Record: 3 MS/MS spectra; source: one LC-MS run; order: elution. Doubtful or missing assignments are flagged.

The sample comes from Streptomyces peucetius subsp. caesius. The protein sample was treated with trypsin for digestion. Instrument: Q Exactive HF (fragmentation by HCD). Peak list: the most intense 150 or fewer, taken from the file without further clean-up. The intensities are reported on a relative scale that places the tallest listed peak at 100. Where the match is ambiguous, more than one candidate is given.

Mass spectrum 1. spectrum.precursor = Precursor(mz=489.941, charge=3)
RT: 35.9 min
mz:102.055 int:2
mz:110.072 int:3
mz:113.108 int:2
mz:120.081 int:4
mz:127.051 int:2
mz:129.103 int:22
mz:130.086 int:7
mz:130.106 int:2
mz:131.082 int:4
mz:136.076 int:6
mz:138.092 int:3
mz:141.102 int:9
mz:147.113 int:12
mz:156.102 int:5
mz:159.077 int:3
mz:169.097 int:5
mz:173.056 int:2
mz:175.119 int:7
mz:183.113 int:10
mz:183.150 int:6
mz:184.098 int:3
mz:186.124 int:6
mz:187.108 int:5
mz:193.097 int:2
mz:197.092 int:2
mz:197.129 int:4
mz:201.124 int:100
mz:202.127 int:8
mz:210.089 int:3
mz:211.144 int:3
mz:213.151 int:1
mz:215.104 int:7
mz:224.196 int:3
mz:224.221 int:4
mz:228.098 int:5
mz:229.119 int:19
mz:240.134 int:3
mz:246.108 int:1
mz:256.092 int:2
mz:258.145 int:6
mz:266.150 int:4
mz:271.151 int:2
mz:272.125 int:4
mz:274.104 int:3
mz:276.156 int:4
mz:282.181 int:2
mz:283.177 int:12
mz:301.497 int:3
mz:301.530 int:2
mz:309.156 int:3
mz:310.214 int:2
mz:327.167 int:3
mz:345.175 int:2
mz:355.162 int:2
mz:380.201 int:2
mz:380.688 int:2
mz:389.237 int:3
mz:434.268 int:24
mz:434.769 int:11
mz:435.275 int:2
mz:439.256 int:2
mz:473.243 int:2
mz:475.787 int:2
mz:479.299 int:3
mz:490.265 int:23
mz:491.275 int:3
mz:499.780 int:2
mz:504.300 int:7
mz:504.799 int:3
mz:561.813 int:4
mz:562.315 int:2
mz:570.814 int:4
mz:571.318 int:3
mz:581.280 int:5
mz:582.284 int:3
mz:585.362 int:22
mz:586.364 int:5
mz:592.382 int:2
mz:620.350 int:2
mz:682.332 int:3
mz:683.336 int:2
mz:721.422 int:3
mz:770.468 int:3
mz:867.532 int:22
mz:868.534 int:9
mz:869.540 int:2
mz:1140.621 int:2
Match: DLVDGTPK(cam)PVLEK, probable, 90%
Backbone bonds with an ion: 8 of 12
Labelled peaks: 147.113 y1 +K | 276.156 y2 +E | 389.237 y3 +L | 585.362 y5 +PV | 770.468 y6 +K(cam) | 867.532 y7 +P | 434.268 y7^2 | 1140.621 y10 +DGT | 570.814 y10^2 | 620.350 y11^2 +V | 229.119 b2 +DL | 129.103 y1-H2O | 130.086 y1-NH3 | 258.145 y2-H2O | 475.787 y8-H2O^2 | 504.300 y9-H2O^2 | 561.813 y10-H2O^2 | 201.124 a2 | 131.082 int GT-CO | 159.077 int GT | 173.056 int DG | 187.108 int VD-CO | 197.129 int PV | 215.104 int VD | 256.092 int DGT-H2O | 272.125 int VDG | 274.104 int DGT | 283.177 int PK(cam) | 310.214 int PVL | 439.256 int PVLE | 479.299 int PK(cam)PV | 592.382 int PK(cam)PVL | 721.422 int PK(cam)PVLE | 102.055 imm E | 130.106 y1-H2O M+1 | 202.127 a2 M+1 | 434.769 y7^2 M+1 | 504.799 y9-H2O^2 M+1 | 562.315 y10-H2O^2 M+1 | 571.318 y10^2 M+1 | 586.364 y5 M+1 | 868.534 y7 M+1 | 869.540 y7 M+2

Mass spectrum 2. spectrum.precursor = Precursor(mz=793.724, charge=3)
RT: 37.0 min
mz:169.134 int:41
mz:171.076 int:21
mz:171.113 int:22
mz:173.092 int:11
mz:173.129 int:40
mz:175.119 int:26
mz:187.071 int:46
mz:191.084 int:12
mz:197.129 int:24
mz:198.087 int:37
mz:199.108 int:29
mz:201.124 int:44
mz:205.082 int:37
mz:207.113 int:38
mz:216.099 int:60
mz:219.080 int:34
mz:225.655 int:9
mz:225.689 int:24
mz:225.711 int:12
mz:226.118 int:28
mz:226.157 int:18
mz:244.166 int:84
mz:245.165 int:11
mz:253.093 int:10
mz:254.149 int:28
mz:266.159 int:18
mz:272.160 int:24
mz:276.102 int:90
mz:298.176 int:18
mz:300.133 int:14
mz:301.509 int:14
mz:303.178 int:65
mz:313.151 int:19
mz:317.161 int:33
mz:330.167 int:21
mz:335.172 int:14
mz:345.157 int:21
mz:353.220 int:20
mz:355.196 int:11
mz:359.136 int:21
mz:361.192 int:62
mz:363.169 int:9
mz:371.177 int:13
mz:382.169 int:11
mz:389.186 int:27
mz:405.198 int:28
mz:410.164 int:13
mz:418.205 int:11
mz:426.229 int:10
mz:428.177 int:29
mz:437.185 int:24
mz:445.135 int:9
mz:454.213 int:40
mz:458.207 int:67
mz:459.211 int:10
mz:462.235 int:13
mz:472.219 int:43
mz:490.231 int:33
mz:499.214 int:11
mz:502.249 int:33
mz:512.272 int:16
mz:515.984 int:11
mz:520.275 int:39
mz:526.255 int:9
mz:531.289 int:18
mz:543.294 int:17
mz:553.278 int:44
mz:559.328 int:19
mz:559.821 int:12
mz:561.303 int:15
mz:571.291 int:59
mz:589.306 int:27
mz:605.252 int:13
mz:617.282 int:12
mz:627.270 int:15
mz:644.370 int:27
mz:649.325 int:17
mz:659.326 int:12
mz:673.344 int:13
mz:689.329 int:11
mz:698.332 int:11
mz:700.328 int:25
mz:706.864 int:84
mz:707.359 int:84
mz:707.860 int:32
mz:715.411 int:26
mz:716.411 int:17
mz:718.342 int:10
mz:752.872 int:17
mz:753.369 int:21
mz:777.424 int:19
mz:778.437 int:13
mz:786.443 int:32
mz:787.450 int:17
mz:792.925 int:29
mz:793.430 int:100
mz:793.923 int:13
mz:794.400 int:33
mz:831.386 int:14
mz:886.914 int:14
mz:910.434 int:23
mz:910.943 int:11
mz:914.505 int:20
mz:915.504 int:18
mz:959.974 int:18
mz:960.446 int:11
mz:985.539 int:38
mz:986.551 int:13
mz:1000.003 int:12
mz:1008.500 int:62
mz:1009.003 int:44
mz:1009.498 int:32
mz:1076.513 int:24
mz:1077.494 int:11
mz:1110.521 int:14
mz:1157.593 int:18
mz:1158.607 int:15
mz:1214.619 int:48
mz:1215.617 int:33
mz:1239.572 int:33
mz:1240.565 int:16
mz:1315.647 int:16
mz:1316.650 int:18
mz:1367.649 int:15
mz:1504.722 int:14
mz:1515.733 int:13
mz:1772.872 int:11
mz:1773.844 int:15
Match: GASFPVTVDHKYGSTTIDEEPK as its M+1 isotope, secure, 99%
Backbone bonds with an ion: 11 of 21
Labelled peaks: 244.166 y2 +PK | 502.249 y4 +EE | 617.282 y5 +D | 1076.513 y10 | 1239.572 y11 +Y | 1367.649 y12 +K | 1504.722 y13 +H | 752.872 y13^2 | 910.434 y16^2 +TVD | 959.974 y17^2 +V | 1008.500 y18^2 +P | 216.099 b3 +GAS | 363.169 b4 +F | 226.157 y2-H2O | 355.196 y3-H2O | 300.133 y5-H2O^2 | 1000.003 y18-NH3^2 | 198.087 b3-H2O | 345.157 b4-H2O | 335.172 a4 | 753.369 y13^2 M+1 | 910.943 y16^2 M+1 | 1009.003 y18^2 M+1 | 1009.498 y18^2 M+2

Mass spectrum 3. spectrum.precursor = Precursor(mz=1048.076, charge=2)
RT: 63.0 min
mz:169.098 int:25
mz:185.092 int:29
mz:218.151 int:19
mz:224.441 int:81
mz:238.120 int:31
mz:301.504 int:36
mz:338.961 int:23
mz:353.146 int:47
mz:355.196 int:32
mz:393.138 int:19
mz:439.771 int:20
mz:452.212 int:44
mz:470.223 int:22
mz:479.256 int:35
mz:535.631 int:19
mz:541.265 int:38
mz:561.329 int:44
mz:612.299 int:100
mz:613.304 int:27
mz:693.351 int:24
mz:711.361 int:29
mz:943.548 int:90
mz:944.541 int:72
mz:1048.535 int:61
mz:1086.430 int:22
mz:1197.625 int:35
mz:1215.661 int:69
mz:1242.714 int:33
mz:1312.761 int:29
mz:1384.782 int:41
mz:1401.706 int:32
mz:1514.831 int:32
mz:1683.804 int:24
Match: DPGTVAAVAAN(deam)ALPSVVTIEAK, favoured, 80%; else DPGTVAAVAANALPSVVTIEAK as its M+1 isotope, outside chance, 10%
Either deamidation, or the instrument picked a heavier isotope.
Labelled peaks, assuming the first: 218.151 y2 +AK | 561.329 y5 +TIE | 943.548 y9 | 1242.714 y12 +N(deam)AL | 1384.782 y14 +AA | 470.223 b5 | 541.265 b6 +A | 612.299 b7 +A | 711.361 b8 +V | 353.146 b4-H2O | 452.212 b5-H2O | 693.351 b8-H2O | 185.092 a2 | 613.304 b7 M+1